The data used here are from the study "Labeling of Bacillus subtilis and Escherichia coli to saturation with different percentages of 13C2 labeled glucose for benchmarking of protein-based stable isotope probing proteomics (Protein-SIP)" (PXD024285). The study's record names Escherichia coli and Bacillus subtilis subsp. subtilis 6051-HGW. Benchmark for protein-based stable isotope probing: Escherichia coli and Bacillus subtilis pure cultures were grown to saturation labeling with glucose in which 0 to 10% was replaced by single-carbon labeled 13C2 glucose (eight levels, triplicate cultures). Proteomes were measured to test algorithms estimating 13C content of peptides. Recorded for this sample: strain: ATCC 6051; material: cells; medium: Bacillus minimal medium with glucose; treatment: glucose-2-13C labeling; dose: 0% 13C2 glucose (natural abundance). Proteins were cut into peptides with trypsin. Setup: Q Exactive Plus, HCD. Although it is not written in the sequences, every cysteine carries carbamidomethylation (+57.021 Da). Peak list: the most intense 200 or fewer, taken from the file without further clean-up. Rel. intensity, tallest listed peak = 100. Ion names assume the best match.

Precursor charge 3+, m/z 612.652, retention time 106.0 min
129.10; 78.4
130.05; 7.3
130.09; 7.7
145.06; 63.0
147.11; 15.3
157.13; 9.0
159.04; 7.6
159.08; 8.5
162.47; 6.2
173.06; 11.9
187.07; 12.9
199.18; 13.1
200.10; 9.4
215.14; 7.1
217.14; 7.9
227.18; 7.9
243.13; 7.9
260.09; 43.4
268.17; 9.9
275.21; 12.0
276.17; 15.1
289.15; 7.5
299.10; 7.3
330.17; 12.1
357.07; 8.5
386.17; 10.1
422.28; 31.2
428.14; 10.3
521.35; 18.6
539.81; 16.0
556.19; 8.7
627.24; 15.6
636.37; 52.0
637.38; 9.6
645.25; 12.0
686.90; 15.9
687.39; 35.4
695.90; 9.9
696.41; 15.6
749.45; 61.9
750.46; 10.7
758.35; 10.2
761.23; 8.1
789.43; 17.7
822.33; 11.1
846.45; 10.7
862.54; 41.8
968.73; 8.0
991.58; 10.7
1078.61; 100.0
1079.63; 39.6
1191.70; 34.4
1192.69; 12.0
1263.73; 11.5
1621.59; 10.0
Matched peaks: y1 +K = 147.11, y2 +K = 275.21, y3 +F = 422.28, y4 +V = 521.35, y5 +D = 636.37, y6 +L = 749.45, y7 +L = 862.54, y8 +E = 991.58, y9 +S = 1078.61, y9²⁺ = 539.81, y10 +I = 1191.70, y12²⁺ +QA = 695.90, y15²⁺ +DGE = 846.45, b2 +SG = 145.06, b3 +D = 260.09, b7 = 645.25, y1-H2O = 129.10, y1-NH3 = 130.09, y12-H2O²⁺ = 686.90, y12-NH3²⁺ = 687.39, b4-H2O = 299.10, b5-H2O = 428.14, b6-H2O = 556.19, b7-H2O = 627.24, int(GE-CO) = 159.08, int(GD) = 173.06, int(GE) = 187.07, int(LL-CO) = 199.18, int(QA) = 200.10, int(EL-CO) = 215.14, int(LL) = 227.18, int(EL) = 243.13, int(FK) = 276.17, int(ISE) = 330.17, int(GEQA) = 386.17, y5 iso1 = 637.38, y12²⁺ iso1 = 696.41, y6 iso1 = 750.46
Rank 1: SGDGEQAISELLDVFKK - 99%
Chemical formula: C80H130N20O29 | Intensity explained: 82% | From protein: Copper-sensing transcriptional repressor CsoR (csoR, O32222) | Residues: 81-97